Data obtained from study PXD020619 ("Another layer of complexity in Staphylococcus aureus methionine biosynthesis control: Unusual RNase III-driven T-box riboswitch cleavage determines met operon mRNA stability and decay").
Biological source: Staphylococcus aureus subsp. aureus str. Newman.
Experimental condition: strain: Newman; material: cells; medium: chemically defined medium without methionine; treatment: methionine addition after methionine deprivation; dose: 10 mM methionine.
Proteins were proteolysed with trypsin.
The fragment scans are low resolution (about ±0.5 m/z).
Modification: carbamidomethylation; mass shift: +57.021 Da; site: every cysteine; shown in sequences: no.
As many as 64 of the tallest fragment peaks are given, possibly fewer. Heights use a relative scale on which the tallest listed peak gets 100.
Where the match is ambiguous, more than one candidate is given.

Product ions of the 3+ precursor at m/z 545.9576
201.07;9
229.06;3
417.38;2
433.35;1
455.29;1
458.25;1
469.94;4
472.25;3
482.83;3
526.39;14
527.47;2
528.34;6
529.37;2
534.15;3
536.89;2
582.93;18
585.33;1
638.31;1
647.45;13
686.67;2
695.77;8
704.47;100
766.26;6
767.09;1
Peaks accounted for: 482.83 y9^2, 526.39 y10^2 +S, 582.93 y11^2 +L, 647.45 y12^2 +E, 704.47 y13^2 +N, 229.06 b2 +DI, 472.25 b4 +NE, 585.33 b5 +L, 201.07 a2 or y2-NH3, 695.77 y13-H2O^2 or y13-NH3^2
Potential peptides:
1. DINELSVDTVKGFAK 90%
Formula: C72H118N18O25; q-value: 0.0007; Measured neutral mass: 1634.851 Da; Stretches of unproven order: D1-I2, V7-K15